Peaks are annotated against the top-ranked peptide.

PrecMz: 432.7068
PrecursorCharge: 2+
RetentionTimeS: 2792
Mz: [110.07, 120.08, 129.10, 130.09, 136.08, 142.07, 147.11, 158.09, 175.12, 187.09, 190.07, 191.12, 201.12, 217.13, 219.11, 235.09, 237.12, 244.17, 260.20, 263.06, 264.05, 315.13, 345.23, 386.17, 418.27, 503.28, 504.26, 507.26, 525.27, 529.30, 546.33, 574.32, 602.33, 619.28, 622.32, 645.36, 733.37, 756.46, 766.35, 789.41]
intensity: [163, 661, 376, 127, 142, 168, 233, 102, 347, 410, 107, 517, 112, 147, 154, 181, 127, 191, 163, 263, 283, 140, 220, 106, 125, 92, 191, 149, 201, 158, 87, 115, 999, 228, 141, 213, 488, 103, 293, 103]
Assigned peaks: 175.12 (y1), 345.23 (y3), 602.33 (y6), 733.37 (y7), 158.09 (y1-NH3), 235.09 (a2), 315.13 (int(GAEG))
Possible sequences:
* MMGAEGLR (confidence 99%)
Elemental formula: C34H61N11O11S2 | Monoisotopic mass: 863.3993 Da | Error: -0.3 ppm | Protein match: Probable glycine dehydrogenase (decarboxylating) (gcvP, P9WN53) | Protein positions: 753-760 | Neutral mass: 863.399 Da | Residues the ladder does not order: G3-E5, G6-L7

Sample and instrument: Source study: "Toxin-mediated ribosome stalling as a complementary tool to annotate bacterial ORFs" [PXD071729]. The sample was obtained from Mycobacterium tuberculosis H37Rv. Enzymatic digestion was performed using trypsin. Source instrument: Orbitrap Eclipse.